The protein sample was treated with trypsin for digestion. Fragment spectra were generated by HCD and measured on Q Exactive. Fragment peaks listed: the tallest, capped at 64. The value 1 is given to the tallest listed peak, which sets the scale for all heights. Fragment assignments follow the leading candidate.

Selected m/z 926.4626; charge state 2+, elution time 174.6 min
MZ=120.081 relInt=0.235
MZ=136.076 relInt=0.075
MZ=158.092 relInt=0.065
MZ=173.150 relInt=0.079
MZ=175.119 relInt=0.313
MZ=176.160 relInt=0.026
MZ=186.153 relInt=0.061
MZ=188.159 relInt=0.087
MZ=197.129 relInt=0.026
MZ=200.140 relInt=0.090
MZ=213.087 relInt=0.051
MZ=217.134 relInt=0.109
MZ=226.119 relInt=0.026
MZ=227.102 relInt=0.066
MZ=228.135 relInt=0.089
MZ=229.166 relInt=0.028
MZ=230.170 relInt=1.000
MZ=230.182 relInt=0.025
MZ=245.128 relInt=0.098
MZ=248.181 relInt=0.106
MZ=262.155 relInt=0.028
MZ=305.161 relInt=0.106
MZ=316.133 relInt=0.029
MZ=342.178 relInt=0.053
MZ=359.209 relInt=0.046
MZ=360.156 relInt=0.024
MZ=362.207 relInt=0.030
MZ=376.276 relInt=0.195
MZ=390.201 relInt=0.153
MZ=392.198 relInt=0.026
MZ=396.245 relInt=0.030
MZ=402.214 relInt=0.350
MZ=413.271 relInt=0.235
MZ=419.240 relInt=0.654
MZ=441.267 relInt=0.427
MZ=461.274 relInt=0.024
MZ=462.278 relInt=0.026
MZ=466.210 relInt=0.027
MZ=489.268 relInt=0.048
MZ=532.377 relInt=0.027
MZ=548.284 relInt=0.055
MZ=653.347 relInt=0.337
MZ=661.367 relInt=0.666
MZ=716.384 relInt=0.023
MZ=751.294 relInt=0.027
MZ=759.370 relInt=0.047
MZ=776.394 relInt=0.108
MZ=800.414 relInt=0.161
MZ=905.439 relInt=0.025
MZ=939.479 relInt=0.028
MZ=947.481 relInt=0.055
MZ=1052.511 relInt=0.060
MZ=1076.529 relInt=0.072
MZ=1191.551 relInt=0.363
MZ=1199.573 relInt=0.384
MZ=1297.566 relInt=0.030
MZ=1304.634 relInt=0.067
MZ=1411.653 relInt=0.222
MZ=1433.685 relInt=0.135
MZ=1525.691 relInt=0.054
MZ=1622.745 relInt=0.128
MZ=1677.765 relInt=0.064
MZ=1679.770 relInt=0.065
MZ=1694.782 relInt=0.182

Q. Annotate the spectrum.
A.
175.119	y1
419.240	y3
548.284	y4
661.367	y5
776.394	y6
905.439	y7
1052.511	y8
1199.573	y9
1411.653	y11
1525.691	y12
441.267	b2
653.347	b4
800.414	b5
947.481	b6
1076.529	b7
1191.551	b8
1304.634	b9
1433.685	b10
158.092	y1-NH3
305.161	y2-NH3
402.214	y3-NH3
759.370	y6-NH3
1297.566	y10-NH3
413.271	a2
213.087	int. PD
217.134	int. PF-CO
227.102	int. EP
245.128	int. PF
360.156	int. PDF
751.294	int. PDFFED
120.081	imm. F
230.170	intact tag

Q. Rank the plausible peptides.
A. [TMT6plex]-PNPDFFEDLEPFR [0.99]

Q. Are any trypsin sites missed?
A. There are none.

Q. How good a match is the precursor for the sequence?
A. Theoretical m/z 926.4594; mass error +3.5 ppm.